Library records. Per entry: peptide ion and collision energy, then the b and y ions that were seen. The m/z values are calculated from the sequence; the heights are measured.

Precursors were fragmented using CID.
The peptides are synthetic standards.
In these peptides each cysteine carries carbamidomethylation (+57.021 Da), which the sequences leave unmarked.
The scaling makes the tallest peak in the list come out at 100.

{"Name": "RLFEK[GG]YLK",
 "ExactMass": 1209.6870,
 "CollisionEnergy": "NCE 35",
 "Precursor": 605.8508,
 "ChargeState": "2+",
 "x": [260.1969, 270.1924, 273.6554, 394.7243, 397.7240, 417.2609, 423.2602, 471.2582, 476.2560, 527.8002, 532.7980, 546.3035, 665.3981, 788.4413, 794.4407, 941.5091, 951.5047, 1054.5931, 1064.5887],
 "relInt": [12, 4, 1, 1, 2, 16, 16, 2, 13, 8, 23, 71, 34, 32, 2, 5, 50, 9, 100],
 "annotation": ["y2", "b2", "b4++", "b5++", "y5++", "b3", "y3", "y6++", "b6++", "y7++", "b7++", "b4", "y4", "b5", "y5", "y6", "b6", "y7", "b7"]}

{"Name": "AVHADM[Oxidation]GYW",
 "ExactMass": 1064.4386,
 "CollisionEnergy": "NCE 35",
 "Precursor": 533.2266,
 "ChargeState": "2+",
 "x": [205.0972, 308.1717, 368.1605, 425.1819, 431.1816, 494.2358, 497.7080, 572.2173, 641.2712, 698.2927, 758.2814, 861.3560],
 "relInt": [34, 1, 4, 2, 10, 2, 1, 2, 5, 6, 1, 100],
 "annotation": ["y1", "b3", "y2", "y3", "b8++", "b5", "y8++", "y4", "b6", "b7", "y6", "b8"]}

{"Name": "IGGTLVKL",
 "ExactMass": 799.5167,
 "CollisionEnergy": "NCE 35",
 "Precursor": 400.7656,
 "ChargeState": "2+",
 "x": [132.1019, 171.1128, 228.1343, 260.1969, 315.7129, 329.1819, 335.2183, 344.2236, 359.2653, 442.2660, 472.3493, 541.3344, 573.3970, 630.4185, 669.4294, 687.4399],
 "relInt": [17, 25, 8, 41, 1, 15, 16, 4, 21, 8, 26, 32, 8, 69, 50, 100],
 "annotation": ["y1", "b2", "b3", "y2", "y6++", "b4", "b7++", "y7++", "y3", "b5", "y4", "b6", "y5", "y6", "b7", "y7"]}